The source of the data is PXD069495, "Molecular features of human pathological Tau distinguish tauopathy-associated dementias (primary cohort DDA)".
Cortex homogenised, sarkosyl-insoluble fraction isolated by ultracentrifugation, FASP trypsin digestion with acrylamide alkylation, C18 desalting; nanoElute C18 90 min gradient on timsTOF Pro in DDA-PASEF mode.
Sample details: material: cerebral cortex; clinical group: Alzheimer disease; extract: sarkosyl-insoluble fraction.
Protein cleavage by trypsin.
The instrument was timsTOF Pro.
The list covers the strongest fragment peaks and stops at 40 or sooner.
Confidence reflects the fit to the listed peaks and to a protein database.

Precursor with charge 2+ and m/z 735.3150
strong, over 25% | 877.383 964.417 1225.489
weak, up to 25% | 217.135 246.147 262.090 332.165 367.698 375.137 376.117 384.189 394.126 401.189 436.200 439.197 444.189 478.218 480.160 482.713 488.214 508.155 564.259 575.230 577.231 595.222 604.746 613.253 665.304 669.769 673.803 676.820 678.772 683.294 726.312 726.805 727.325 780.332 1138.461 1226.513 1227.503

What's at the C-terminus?
The residue is arginine (R).

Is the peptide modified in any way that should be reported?
Yes, this peptide has propionamide on C4 and propionamide on C10.

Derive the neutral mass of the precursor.
1468.615 Da, where the mass equals 2 times (m/z − 1.00728).

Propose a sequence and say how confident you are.
1. IMSC[Propionamide]SPDTQC[Propionamide]SR, 0.99

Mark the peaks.
mz,ion
217.14,a2
332.17,b3
436.20,y3
439.20,y7^2+
480.16,internal-MSC[Propionamide]S
482.71,y8^2+
564.26,y4
575.23,b5-H2O
604.75,y10-NH3^2+
613.25,y10^2+
665.30,y5
669.77,y11-H2O^2+
678.77,y11^2+
726.31,precursor-H2O^2+
726.81,precursor-NH3^2+
780.33,y6
877.38,y7
964.42,y8
1138.46,y9
1225.49,y10